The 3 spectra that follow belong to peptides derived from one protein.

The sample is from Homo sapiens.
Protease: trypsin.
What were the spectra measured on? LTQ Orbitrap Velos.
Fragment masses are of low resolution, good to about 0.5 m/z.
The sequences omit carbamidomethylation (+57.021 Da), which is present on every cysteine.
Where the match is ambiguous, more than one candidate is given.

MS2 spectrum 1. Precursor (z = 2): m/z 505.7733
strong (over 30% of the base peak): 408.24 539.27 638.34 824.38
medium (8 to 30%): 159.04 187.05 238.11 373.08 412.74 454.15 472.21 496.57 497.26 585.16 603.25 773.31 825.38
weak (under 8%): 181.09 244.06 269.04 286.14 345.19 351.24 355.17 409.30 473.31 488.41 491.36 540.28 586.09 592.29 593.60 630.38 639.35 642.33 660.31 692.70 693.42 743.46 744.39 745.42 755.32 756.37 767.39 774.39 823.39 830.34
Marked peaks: {"y1 +R(+6)": 181.09, "y2 +G": 238.11, "y3 +I": 351.24, "y4 +G": 408.24, "y5 +M": 539.27, "y6 +V": 638.34, "y7 +E": 767.39, "y8 +G": 824.38, "y8(2+)": 412.74, "b2 +SV": 187.05, "b3 +G": 244.06, "b4 +E": 373.08, "b5 +V": 472.21, "b6 +M": 603.25, "b7 +G": 660.31, "b8 +I": 773.31, "b9 +G": 830.34, "b4-H2O": 355.17, "b5-H2O": 454.15, "b6-H2O": 585.16, "b7-H2O": 642.33, "b8-H2O": 755.32, "a2": 159.04, "a4": 345.19, "parent-H2O(2+)": 496.57, "y4 M+1": 409.30, "b5 M+1": 473.31, "y5 M+1": 540.28, "b6-H2O M+1": 586.09, "y6 M+1": 639.35, "b8 M+1": 774.39, "y8 M+1": 825.38}
Assignment: SVGEVMGIGR(+6) - near certain

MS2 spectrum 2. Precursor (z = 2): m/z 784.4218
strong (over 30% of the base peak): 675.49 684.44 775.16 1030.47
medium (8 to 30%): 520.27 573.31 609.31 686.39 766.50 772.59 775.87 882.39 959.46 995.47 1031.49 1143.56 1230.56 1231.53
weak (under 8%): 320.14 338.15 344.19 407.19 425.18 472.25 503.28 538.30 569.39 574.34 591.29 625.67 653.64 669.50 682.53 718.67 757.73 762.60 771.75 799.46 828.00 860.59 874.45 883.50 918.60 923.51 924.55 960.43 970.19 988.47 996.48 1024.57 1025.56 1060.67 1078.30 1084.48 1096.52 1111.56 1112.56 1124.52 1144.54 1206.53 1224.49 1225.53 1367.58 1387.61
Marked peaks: {"y2 +YR(+6)": 344.19, "y3 +Q": 472.25, "y4 +T": 573.31, "y5 +L": 686.39, "y6 +L": 799.46, "y7 +C": 959.46, "y8 +A": 1030.47, "y9 +L": 1143.56, "y10 +S": 1230.56, "y11 +H": 1367.58, "y11(2+)": 684.44, "b3 +TVH": 338.15, "b4 +S": 425.18, "b5 +L": 538.30, "b6 +A": 609.31, "b8 +CL": 882.39, "b9 +L": 995.47, "b10 +T": 1096.52, "b11 +Q": 1224.49, "b12 +Y": 1387.61, "y11-H2O(2+)": 675.49, "b3-H2O": 320.14, "b4-H2O": 407.19, "b5-H2O": 520.27, "b6-H2O": 591.29, "b11-H2O": 1206.53, "parent-H2O(2+)": 775.16, "y4 M+1": 574.34, "b8 M+1": 883.50, "y7 M+1": 960.43, "b9 M+1": 996.48, "y8 M+1": 1031.49, "y9 M+1": 1144.54, "b11 M+1": 1225.53, "y10 M+1": 1231.53}
Assignment: TVHSLACLLTQYR(+6) - near certain

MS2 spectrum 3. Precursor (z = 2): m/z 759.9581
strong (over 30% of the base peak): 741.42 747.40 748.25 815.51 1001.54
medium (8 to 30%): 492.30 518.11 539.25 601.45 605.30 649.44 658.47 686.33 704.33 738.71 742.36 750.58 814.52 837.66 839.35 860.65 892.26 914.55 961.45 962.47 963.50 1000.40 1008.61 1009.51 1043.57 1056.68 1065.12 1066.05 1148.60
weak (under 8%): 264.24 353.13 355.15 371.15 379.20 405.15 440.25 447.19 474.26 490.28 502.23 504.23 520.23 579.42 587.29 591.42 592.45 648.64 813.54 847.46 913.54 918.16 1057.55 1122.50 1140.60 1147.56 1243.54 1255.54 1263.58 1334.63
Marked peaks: {"y2 +IK(+4)": 264.24, "y3 +D": 379.20, "y4 +I": 492.30, "y7 +PLI": 815.51, "y8 +V": 914.55, "y9 +S": 1001.54, "y10 +F": 1148.60, "y11 +D": 1263.58, "y12 +A": 1334.63, "b4": 371.15, "b5 +F": 518.11, "b7 +SV": 704.33, "b11": 1140.60, "b12 +D": 1255.54, "y4-H2O": 474.26, "b4-H2O": 353.13, "b7-H2O": 686.33, "b11-H2O": 1122.50, "a5": 490.28, "y5 or b6": 605.30}
Assignment: LAADFSVPLIIDIK(+4) - near certain

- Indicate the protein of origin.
  Multifunctional protein CAD (CAD, P27708).